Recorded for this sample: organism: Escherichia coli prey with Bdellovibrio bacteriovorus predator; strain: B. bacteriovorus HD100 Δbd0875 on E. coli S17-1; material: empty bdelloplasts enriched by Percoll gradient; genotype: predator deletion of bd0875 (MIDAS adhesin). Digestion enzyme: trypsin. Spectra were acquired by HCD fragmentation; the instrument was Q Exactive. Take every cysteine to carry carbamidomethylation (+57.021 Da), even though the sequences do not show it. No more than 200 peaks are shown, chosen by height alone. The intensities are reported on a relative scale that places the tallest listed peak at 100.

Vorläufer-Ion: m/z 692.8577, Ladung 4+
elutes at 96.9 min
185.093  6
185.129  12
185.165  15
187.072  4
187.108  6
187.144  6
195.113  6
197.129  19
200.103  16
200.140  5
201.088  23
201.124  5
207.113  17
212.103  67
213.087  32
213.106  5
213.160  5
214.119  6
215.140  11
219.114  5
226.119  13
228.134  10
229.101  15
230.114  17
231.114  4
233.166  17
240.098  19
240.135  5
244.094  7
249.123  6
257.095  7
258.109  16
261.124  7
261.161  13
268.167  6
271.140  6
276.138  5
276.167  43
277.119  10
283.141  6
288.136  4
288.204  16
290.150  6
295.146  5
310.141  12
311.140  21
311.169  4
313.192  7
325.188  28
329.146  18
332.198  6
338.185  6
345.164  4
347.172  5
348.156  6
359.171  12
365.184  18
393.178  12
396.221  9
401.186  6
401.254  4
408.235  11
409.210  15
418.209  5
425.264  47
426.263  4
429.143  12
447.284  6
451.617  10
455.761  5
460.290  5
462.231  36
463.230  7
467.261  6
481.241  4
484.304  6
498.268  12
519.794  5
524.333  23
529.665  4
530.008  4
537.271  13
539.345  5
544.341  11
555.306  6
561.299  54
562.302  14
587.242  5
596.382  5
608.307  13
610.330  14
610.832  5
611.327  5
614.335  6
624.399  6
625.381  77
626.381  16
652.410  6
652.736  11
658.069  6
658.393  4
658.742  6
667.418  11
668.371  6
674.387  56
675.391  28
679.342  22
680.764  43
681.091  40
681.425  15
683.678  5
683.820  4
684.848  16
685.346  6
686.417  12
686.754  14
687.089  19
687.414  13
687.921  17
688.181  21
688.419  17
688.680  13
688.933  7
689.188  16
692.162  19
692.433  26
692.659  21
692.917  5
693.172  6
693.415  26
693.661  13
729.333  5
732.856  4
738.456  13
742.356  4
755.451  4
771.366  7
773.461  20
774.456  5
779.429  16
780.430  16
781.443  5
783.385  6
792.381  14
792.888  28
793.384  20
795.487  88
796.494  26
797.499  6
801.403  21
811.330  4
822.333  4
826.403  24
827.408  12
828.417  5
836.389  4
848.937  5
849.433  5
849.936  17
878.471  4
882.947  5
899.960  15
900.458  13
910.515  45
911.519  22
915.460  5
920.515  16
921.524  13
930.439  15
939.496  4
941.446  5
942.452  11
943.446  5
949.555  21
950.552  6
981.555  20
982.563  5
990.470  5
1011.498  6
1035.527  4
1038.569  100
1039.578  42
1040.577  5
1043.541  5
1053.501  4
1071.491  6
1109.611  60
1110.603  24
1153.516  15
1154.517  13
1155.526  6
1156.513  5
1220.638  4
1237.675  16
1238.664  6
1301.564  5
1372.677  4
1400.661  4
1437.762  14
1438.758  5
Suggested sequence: GTAYPDPVQAAFIAEQAGADGITVHLR
Confidence: 0.99
Mass error: +3.2 ppm | Matched intensity: 37% | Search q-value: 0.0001 | Residues whose order the peaks leave open: G1-A3, P5-I13, A14-E15, L26-R27
Fragment ions:
- int AGA, 200.103
- b3-H2O, 212.103
- b3-H2O iso1, 213.106
- b3, 230.114
- int GAD, 244.094
- int QAA, 271.140
- y2, 288.204
- int AAF, 290.150
- int PDP, 310.141
- y5++, 313.192
- int PVQ, 325.188
- int AEQ, 329.146
- int AFI, 332.198
- int TVH, 338.185
- a4, 365.184
- b4, 393.178
- y3-NH3, 408.235
- int PDPV, 409.210
- int QAAF, 418.209
- y3, 425.264
- y3 iso1, 426.263
- y8++, 455.761
- int PVQAA, 467.261
- y10++, 519.794
- y4, 524.333
- int PDPVQ, 537.271
- y11++, 555.306
- b6-H2O, 587.242
- int PDPVQA, 608.307
- y12-H2O++, 610.330
- y12-H2O++ iso1, 610.832
- int PVQAAF, 614.335
- y5, 625.381
- y5 iso1, 626.381
- y6, 738.456
- y7, 795.487
- y7 iso1, 796.494
- y7 iso2, 797.499
- y8, 910.515
- y8 iso1, 911.519
- y9, 981.555
- y9 iso1, 982.563
- y10, 1038.569
- y10 iso1, 1039.578
- y10 iso2, 1040.577
- b11-H2O, 1053.501
- y11, 1109.611
- y12-NH3, 1220.638
- y12, 1237.675
- y14, 1437.762
- y14 iso1, 1438.758